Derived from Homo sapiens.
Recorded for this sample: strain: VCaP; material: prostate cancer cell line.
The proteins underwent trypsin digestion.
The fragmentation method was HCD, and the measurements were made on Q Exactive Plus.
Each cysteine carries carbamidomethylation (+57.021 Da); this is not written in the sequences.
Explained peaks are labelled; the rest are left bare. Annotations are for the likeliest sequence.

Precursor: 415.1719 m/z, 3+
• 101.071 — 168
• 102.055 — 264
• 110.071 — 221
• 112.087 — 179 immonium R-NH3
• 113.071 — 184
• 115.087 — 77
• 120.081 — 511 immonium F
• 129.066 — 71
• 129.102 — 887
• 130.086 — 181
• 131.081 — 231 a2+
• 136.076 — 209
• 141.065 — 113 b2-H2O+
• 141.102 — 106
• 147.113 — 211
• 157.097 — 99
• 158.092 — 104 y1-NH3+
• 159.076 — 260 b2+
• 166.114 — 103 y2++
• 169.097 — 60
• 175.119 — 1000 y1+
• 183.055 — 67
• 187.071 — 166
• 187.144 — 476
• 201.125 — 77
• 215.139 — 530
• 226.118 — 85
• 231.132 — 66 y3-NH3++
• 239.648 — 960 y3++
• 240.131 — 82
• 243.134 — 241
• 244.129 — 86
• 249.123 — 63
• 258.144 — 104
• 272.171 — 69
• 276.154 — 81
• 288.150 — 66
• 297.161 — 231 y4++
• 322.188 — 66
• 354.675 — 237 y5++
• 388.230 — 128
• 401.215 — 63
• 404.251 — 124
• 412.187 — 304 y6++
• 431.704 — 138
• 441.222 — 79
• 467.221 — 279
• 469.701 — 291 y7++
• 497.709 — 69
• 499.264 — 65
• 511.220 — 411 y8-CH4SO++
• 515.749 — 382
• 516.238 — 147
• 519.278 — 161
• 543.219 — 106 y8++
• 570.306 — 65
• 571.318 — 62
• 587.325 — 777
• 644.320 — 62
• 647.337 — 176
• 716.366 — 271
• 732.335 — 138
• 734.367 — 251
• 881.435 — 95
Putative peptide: GTM(ox)DDDDFRR 99%
Modifications: oxidation on M3
Monoisotopic mass: 1242.4935 Da
Explained intensity: 37%
Stretches of unproven order: G1-T2